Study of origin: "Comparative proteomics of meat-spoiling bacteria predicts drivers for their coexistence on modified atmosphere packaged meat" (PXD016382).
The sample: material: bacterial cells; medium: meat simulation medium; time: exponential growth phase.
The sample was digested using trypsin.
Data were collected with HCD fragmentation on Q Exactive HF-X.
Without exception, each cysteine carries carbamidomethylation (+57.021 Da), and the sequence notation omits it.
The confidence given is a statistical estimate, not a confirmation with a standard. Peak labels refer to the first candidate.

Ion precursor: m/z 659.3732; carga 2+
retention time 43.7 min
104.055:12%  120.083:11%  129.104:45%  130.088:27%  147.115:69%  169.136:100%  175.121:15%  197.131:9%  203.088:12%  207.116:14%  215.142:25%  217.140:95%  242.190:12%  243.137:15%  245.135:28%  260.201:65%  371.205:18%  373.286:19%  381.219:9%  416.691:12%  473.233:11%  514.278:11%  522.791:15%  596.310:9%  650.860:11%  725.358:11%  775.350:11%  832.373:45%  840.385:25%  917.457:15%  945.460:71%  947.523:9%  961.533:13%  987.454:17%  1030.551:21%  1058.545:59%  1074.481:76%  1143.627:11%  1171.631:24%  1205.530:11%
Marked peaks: 147.115 = y(1)+ +K, 260.201 = y(2)+ +L, 373.286 = y(3)+ +I, 371.205 = b(3)+ +RVD, 775.350 = b(7)+, 832.373 = b(8)+ +G, 416.691 = b(8)++, 945.460 = b(9)+ +I, 473.233 = b(9)++, 1058.545 = b(10)+ +I, 1171.631 = b(11)+ +L, 129.104 = y(1)-H2O+, 130.088 = y(1)-NH3+, 242.190 = y(2)-H2O+, 1143.627 = y(11)-H2O+, 1030.551 = a(10)+, 650.860 = precursor-NH3++, 104.055 = M immonium
Suggested sequence: RVDMSGEGIILK
P(correct): 99%
Molecular formula: C56H100N16O18S
Theoretical neutral mass: 1316.7122 Da
Precursor mass error: +14.9 ppm
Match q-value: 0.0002
Residues the ladder does not order: R1-D3, M4-E7